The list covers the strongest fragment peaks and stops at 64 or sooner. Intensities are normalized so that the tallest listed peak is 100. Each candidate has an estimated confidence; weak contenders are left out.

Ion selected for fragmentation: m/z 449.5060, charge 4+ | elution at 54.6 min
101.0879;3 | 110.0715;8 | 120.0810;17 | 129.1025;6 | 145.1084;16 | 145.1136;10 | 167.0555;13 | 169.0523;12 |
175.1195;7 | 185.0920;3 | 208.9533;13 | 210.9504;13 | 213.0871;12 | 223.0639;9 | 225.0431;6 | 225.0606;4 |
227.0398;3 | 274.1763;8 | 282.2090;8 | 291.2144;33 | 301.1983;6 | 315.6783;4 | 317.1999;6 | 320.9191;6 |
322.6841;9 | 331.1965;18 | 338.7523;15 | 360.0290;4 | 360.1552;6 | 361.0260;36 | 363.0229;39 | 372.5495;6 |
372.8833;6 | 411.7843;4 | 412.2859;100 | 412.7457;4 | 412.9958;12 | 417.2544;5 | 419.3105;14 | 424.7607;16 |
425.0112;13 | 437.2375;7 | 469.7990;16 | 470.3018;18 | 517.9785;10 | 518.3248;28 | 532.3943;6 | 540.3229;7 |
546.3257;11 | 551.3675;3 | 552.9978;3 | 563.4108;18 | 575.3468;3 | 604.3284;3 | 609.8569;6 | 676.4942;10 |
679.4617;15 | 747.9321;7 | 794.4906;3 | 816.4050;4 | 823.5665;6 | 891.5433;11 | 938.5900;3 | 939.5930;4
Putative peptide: [iTRAQ4plex]-K[iTRAQ4plex]LC[Carbamidomethyl]S[Phospho]DFLK[iTRAQ4plex]K[iTRAQ4plex]
Estimated probability: 99%
Molecular formula: C67[13C]12H136N17[15N]4O21PS
Backbone bonds with an ion: 5 of 8
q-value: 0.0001
Stretches of unproven order: K1-S4
Assignments:
mz,ion
120.0810,imm(F)
145.1084,cleaved tag
282.2090,y2(2+)
291.2144,y1
338.7523,y3(2+)
412.2859,y4(2+)
425.0112,precursor-H3PO4(4+)
469.7990,y5(2+)
470.3018,y5(2+) iso1
563.4108,y2
676.4942,y3
823.5665,y4
938.5900,y5
939.5930,y5 iso1

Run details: The sample was obtained from Mus musculus. Sample conditions: material: primary astrocytes; extract: singly phosphorylated peptides; fraction: 2. Proteins were digested with trypsin. The experiment used Q Exactive as its mass spectrometer.